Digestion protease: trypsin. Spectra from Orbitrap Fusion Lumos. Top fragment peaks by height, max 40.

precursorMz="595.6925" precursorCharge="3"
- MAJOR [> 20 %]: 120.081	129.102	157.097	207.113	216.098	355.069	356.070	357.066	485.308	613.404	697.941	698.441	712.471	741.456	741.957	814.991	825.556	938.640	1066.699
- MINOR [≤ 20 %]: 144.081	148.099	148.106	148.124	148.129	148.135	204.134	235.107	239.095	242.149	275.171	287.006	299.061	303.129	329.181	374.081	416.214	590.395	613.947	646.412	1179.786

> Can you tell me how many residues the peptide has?
The peptide is 17 residues long.

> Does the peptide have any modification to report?
Nope.

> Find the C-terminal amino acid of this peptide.
Lysine, K.

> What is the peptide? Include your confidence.
GVFSSQLQLLVKPIAGK
Probability: 99%
Other possibilities: n/a

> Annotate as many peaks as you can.
120.081 imm F, 129.102 a2, 157.097 b2, 204.134 y2, 207.113 int. FS-CO, 216.098 int. SQ, 235.107 int. FS, 242.149 int. QL, 275.171 y3, 303.129 int. SSQ, 329.181 int. SQL, 416.214 int. SSQL, 485.308 y5, 590.395 y11++, 613.404 y6, 697.941 y13++, 698.441 y13++ isotope, 712.471 y7, 741.456 y14++, 741.957 y14++ isotope, 814.991 y15++, 825.556 y8, 938.640 y9, 1066.699 y10, 1179.786 y11